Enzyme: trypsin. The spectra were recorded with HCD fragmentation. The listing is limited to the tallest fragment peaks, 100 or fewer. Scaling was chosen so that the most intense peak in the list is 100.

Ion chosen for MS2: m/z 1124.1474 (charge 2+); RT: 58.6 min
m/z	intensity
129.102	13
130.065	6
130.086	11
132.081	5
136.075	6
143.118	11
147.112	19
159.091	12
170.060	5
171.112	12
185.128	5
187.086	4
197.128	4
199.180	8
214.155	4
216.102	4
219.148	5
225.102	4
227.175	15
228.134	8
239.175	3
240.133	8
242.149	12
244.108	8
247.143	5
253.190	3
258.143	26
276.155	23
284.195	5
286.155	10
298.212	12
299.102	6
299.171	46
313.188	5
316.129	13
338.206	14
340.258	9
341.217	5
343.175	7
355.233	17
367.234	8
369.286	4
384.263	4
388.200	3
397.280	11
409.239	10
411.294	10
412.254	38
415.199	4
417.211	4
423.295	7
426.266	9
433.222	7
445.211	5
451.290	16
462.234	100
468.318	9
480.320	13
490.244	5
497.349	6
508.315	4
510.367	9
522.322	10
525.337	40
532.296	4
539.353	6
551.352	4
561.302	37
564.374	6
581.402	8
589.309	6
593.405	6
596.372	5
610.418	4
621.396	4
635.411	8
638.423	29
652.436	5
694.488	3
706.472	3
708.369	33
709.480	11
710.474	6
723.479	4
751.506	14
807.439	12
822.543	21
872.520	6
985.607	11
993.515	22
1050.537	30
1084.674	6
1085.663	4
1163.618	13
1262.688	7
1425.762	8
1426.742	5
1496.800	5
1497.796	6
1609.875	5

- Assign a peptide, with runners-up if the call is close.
  * AVQLLILAYVIGWVFVWEK	0.99

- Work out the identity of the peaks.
  y1-H2O at 129.102 | y1-NH3 at 130.086 | imm. Y at 136.075 | a2 at 143.118 | y1 at 147.112 | imm. W at 159.091 | b2 at 171.112 | internal-LA at 185.128 | internal-LL-CO at 199.180 | internal-QL-CO at 214.155 | internal-VF-CO at 219.148 | internal-LL at 227.175 | internal-VQ at 228.134 | internal-QL at 242.149 | internal-GW at 244.108 | internal-VF at 247.143 | y2-H2O at 258.143 | y2 at 276.155 | internal-WV at 286.155 | internal-ILA at 298.212 | b3 at 299.171 | internal-WE at 316.129 | internal-LLI at 340.258 | internal-VQL at 341.217 | internal-GWV at 343.175 | internal-QLL at 355.233 | internal-LILA at 411.294 | b4 at 412.254 | internal-VWE at 415.199 | internal-WVF at 433.222 | y3-NH3 at 445.211 | y3 at 462.234 | internal-QLLI at 468.318 | internal-GWVF at 490.244 | b5-NH3 at 508.315 | b5 at 525.337 | y4 at 561.302 | b6-NH3 at 621.396 | b6 at 638.423 | y5 at 708.369 | b7 at 751.506 | y6 at 807.439 | b8 at 822.543 | b9 at 985.607 | y7 at 993.515 | y8 at 1050.537 | b10 at 1084.674 | y9 at 1163.618 | y10 at 1262.688 | y11 at 1425.762 | y12 at 1496.800 | y12 isotope at 1497.796 | y13 at 1609.875